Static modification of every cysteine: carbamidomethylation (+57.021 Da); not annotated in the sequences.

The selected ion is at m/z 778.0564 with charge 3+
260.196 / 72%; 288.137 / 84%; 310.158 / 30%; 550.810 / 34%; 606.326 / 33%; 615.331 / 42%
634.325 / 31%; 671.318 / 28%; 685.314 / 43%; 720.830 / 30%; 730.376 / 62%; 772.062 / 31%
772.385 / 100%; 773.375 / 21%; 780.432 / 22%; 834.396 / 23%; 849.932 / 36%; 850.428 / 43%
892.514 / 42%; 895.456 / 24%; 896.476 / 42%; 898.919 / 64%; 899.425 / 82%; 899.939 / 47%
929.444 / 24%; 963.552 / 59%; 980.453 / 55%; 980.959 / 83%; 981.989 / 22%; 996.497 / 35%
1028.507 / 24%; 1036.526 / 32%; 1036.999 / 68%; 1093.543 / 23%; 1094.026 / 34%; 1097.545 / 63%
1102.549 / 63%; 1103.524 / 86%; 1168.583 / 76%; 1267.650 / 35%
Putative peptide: KDQYVK[Biotin]DEHALNEYLLK, highly likely
Modified residues: biotinylation on K6
Chemical formula: C105H162N26O32S
Bonds covered: 11 of 16
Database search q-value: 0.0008
Protein's organism: Myxococcus xanthus
Neutral mass: 2331.147 Da
Marked peaks:
260.196 / 72% [y2]; 288.137 / 84% [unknown]; 310.158 / 30% [unknown]; 550.810 / 34% [y9^2]; 606.326 / 33% [y10-H2O^2]; 615.331 / 42% [y10^2]
634.325 / 31% [b5]; 671.318 / 28% [unknown]; 685.314 / 43% [b9^2]; 720.830 / 30% [b10^2]; 730.376 / 62% [unknown]; 772.062 / 31% [prec-H2O^3]
772.385 / 100% [prec-NH3^3]; 773.375 / 21% [unknown]; 780.432 / 22% [unknown]; 834.396 / 23% [b12^2]; 849.932 / 36% [y12^2]; 850.428 / 43% [y12^2 13C]
892.514 / 42% [y7]; 895.456 / 24% [unknown]; 896.476 / 42% [unknown]; 898.919 / 64% [b13^2]; 899.425 / 82% [b13^2 13C]; 899.939 / 47% [unknown]
929.444 / 24% [unknown]; 963.552 / 59% [y8]; 980.453 / 55% [b14^2]; 980.959 / 83% [b14^2 13C]; 981.989 / 22% [unknown]; 996.497 / 35% [unknown]
1028.507 / 24% [unknown]; 1036.526 / 32% [y15-NH3^2]; 1036.999 / 68% [b15^2]; 1093.543 / 23% [b16^2]; 1094.026 / 34% [y16-NH3^2]; 1097.545 / 63% [unknown]
1102.549 / 63% [y16^2]; 1103.524 / 86% [b7]; 1168.583 / 76% [unknown]; 1267.650 / 35% [unknown]

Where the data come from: The origin of the sample is Myxococcus xanthus. Recorded for this sample: material: cells; treatment: biotin 100 µM and cephalexin 35 µg/ml; time: 4 h; medium: 1% CTT liquid medium; extract: streptavidin enrichment of biotinylated proteins, on-bead tryptic digest. Digestion enzyme: trypsin. Acquisition details: instrument Orbitrap Exploris 480, fragmentation HCD.